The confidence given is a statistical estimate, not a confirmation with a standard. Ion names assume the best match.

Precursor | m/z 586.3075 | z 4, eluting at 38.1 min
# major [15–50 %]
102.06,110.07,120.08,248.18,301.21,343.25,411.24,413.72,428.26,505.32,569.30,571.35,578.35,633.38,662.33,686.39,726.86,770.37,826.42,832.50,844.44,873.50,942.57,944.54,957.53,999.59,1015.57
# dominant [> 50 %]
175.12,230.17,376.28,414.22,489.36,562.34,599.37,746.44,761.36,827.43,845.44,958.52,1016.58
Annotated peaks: 376.28 [y1]; 505.32 [y2]; 562.34 [y3]; 633.38 [y4]; 845.44 [y14++]; 569.30 [b7++]; 662.33 [b9++]; 726.86 [b10++]; 770.37 [b11++]; 761.36 [b11-H2O++]; 102.06 [immonium E]; 110.07 [immonium H]; 120.08 [immonium F]; 230.17 [intact tag]
Call: (tmt)-YPYHSFIGEESVAAGEK(tmt), probability 0.99
Modified residues: a TMT 6/10/11-plex tag on the N-terminus and a TMT 6/10/11-plex tag on K17 | Formula: C102[13C]8H162N22[15N]2O32 | Error: +0.5 ppm | Matched intensity: 39% | Bond coverage: 9 of 16 | Precursor neutral mass: 2341.201 Da

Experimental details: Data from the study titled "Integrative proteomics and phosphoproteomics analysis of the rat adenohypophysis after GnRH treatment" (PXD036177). Sample species: Rattus norvegicus. The peptides result from digestion with trypsin. Instrument used: Q Exactive HF. Fragmentation used: HCD.